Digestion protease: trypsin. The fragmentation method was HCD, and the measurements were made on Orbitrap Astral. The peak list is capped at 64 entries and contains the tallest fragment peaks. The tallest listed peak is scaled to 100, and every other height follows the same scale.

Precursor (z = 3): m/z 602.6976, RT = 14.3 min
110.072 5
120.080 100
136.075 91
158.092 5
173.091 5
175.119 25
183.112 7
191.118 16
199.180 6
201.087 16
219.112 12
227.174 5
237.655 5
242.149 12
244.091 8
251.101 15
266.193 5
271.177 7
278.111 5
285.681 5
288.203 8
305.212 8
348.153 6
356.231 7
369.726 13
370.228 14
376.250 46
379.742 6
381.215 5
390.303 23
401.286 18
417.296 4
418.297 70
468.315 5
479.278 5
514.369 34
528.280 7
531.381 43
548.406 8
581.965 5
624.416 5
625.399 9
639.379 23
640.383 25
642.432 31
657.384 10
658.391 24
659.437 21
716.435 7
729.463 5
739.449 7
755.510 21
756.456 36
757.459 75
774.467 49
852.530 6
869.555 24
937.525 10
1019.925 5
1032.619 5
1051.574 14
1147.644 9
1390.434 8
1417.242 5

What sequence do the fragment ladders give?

Charge 3+ and m/z 602.6976 put the neutral mass of the precursor at 1805.071 Da.

Starting from water plus a proton (19.018), the y series reads from the C-terminus:
y1 175.119: +156.101 = R
y2 288.203: +113.084 = L/I
y3 401.286: +113.083 = L/I
y4 514.369: +113.083 = L/I
y5 642.432: +128.063 = Q
y6 755.510: +113.078 = L/I
y7 869.555: +114.045 = N
y8 1032.619: +163.064 = Y
y9 1147.644: +115.025 = D
Gap from the last y ion to MH+: 658.43 = an open gap

b ladder from the N-terminus, baseline proton = 1.007:
b1 418.297: +417.290 = L/I with the terminal +304.21
b2 531.381: +113.084 = L/I
b3 659.437: +128.056 = Q
b4 774.467: +115.030 = D
b5 937.525: +163.058 = Y
b6 1051.574: +114.049 = N

Result: (+304.21)-ILQDYNLQILLR, 1805.074 Da (calculated). The ladders do not distinguish L from I.

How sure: high, 99%
Fragment ions: Y immonium (136.08), y(1)-NH3 (158.09), y(1) (175.12), internal IL-CO (199.18), internal IL (227.17), internal LQ (242.15), internal QD (244.09), y(2)-NH3 (271.18), internal YN (278.11), y(2) (288.20), tag ion (305.21), a(1) (390.30), y(3) (401.29), b(1) (418.30), internal LQIL (468.32), y(4) (514.37), b(2) (531.38), y(5)-NH3 (625.40), y(5) (642.43), b(3) (659.44), y(6) (755.51), b(4)-H2O (756.46), b(4) (774.47), y(7)-NH3 (852.53), y(7) (869.56), b(5) (937.53), y(8) (1032.62), b(6) (1051.57), y(9) (1147.64)